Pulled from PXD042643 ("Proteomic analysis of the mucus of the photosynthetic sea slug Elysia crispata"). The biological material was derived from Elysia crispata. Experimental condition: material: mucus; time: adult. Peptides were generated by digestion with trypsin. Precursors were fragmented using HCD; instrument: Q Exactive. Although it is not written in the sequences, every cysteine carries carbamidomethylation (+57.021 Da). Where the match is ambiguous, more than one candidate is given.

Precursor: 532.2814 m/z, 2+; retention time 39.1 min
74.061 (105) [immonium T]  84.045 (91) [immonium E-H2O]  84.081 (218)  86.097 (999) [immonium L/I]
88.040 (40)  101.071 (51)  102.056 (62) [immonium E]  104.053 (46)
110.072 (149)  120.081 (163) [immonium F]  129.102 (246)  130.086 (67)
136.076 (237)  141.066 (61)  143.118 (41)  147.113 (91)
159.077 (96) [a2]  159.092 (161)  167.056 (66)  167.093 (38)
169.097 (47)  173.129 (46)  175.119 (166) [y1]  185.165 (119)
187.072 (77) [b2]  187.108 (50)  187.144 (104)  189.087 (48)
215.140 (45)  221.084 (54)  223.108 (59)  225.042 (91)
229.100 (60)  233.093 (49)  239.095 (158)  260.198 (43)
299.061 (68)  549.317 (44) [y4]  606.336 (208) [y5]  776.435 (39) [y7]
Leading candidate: GETGLGFNIR [95%]
Modifications: none; Formula: C46H74N14O15; Calculated mass: 1062.5458 Da; Precursor error: +2.3 ppm; Backbone bonds with an ion: 5 of 9; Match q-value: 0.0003; Protein: PDZ domain-containing protein (RRG08_022230, A0AAE0ZQC8); Location: 20-29; Organism: Elysia crispata; Measured neutral mass: 1062.548 Da